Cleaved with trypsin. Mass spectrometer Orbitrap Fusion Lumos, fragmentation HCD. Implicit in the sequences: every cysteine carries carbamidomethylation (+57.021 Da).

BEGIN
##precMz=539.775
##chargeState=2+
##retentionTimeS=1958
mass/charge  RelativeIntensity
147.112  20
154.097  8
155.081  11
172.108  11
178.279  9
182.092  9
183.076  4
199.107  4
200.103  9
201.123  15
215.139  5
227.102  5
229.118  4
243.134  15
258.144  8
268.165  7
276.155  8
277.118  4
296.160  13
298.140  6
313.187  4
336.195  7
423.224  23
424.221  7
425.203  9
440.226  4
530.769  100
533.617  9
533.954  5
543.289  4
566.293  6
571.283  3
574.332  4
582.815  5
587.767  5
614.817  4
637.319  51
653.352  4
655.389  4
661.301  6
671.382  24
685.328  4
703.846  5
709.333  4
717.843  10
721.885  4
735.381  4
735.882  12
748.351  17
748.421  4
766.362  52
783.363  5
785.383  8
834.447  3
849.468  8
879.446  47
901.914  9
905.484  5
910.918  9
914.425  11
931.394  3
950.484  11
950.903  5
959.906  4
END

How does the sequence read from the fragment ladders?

The precursor is at m/z 539.775, its charge is 2+, and its neutral mass is 1077.535 Da.

The y series goes from the C-terminus, and its starting value is water plus a proton (19.018):
y1 147.112: +128.094 = K
y2 276.155: +129.043 = E
y3 423.224: +147.069 = F
y5 637.319: +214.095 = possibly D + V
y6 766.362: +129.043 = E
y7 879.446: +113.084 = L/I
y8 950.484: +71.038 = A
What is left from the last y ion to MH+: 128.06 = Q

b series, N-terminal end first, starting from the mass of a proton (1.007):
b2 200.103: +199.096 = possibly A + Q
b3 313.187: +113.084 = L/I

From these steps alone: QALE<214.095>FEK. Each L may be isoleucine.

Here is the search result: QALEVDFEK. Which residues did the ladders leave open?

214.095: VD, 214.095 by calculation
Its calculated mass is 1077.534 Da, and the precursor gives 1077.535.

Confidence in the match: high, 99%
Explained peaks:
  147.112 y1
  172.108 a2
  182.092 b2-H2O
  183.076 b2-NH3
  200.103 b2
  201.123 EV-CO internal
  215.139 LE-CO internal
  229.118 EV internal
  243.134 LE internal
  258.144 y2-H2O
  276.155 y2
  277.118 FE internal
  296.160 b3-NH3
  313.187 b3
  423.224 y3
  424.221 b4-H2O
  425.203 b4-NH3
  440.226 y7^2+
  530.769 precursor-H2O^2+
  637.319 y5
  748.351 y6-H2O
  766.362 y6
  785.383 b7-H2O
  879.446 y7
  914.425 b8-H2O
  950.484 y8